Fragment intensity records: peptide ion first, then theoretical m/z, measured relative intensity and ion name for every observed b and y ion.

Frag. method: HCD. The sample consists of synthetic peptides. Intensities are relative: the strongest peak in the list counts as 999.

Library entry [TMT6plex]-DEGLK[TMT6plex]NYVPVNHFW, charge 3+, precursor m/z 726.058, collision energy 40
205.097	210	y1
345.197	130	b1
352.166	120	y2
474.240	70	b2
489.224	40	y3
501.305	180	b5^2
531.261	70	b3
558.327	609	b6^2
639.858	999	b7^2
644.345	40	b4
689.393	949	b8^2
737.919	60	b9^2
787.453	120	b10^2
799.389	10	y6
844.475	180	b11^2
1115.646	30	b6
1278.709	40	b7
1377.778	30	b8

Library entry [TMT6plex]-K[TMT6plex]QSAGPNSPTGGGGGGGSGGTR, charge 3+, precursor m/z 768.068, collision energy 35
175.119	109	y1
294.218	43	b1^2
358.247	87	b2^2
390.210	65	y4
401.763	195	b3^2
437.282	174	b4^2
465.792	413	b5^2
537.750	152	y14^2
571.340	543	b7^2
587.428	109	b1
614.856	717	b8^2
648.306	43	y8
663.383	43	b9^2
686.814	43	y17^2
705.327	87	y9
713.906	152	b10^2
715.487	65	b2
742.417	87	b11^2
770.928	43	b12^2
802.519	87	b3
819.370	217	y11
873.556	152	b4
876.392	543	y12
930.577	239	b5
977.440	326	y13
1064.543	65	b21^2
1074.492	999	y14
1141.673	130	b7
1161.524	217	y15
1228.705	130	b8
1372.620	109	y17
1429.641	130	y18
1587.711	65	y20

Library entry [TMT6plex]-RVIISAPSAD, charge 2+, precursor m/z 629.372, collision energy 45
134.045	470	y1
205.082	350	y2
292.114	230	y3
386.271	819	b1
389.167	460	y4
399.774	999	b5^2
435.292	659	b6^2
483.819	180	b7^2
485.340	280	b2
527.335	100	b8^2
598.424	390	b3
711.508	230	b4
798.540	699	b5
869.577	470	b6

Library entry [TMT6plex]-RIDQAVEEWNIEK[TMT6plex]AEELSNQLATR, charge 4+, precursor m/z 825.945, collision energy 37
175.119	140	y1
193.639	30	b1^2
276.167	40	y2
307.695	999	b3^2
347.204	80	y3
371.724	160	b4^2
386.271	30	b1
407.243	250	b5^2
456.777	240	b6^2
460.288	70	y4
521.298	420	b7^2
585.819	589	b8^2
588.346	60	y5
614.382	160	b3
678.859	190	b9^2
690.718	90	b13^3
702.389	90	y6
714.397	70	b14^3
735.881	420	b10^2
742.441	50	b4
757.411	80	b15^3
789.421	220	y7
792.423	70	b11^2
794.946	240	y12^2
800.425	120	b16^3
813.478	110	b5
838.120	30	b17^3
856.944	70	b12^2
859.468	350	y13^2
867.130	10	b18^3
902.505	150	y8
905.145	20	b19^3
912.546	70	b6
916.010	240	y14^2
947.831	20	b20^3
973.031	350	y15^2
1031.548	140	y9
1035.573	20	b13^2
1041.589	90	b7
1042.887	30	b23^3
1066.071	190	y16^2
1071.091	10	b14^2
1130.592	120	y17^2
1135.613	20	b15^2
1160.591	120	y10
1170.632	180	b8
1195.114	140	y18^2
1200.134	40	b16^2
1231.628	140	y11
1244.648	30	y19^2
1256.676	10	b17^2
1280.166	20	y20^2
1344.196	70	y21^2
1356.711	20	b9
1357.214	10	b19^2
1470.754	40	b10
1588.886	10	y12
1717.928	10	y13

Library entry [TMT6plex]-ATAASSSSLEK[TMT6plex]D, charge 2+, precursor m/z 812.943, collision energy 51
301.207	999	b1
402.255	949	b2
473.292	799	b3
491.303	180	y2
544.329	549	b4
620.345	90	y3
631.361	260	b5
718.393	150	b6
733.429	50	y4
805.425	110	b7
820.461	50	y5
892.457	70	b8

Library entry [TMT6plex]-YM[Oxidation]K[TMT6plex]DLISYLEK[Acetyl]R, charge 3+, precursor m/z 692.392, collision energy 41
175.119	619	y1
345.224	999	y2
393.234	280	b1
449.267	30	b3^2
474.267	170	y3
506.781	190	b4^2
563.323	80	b5^2
587.351	150	y4
619.865	50	b6^2
663.381	90	b7^2
744.912	30	b8^2
750.414	140	y5
768.453	80	y10^2
837.446	370	y6
950.531	140	y7
1063.615	400	y8
1178.642	100	y9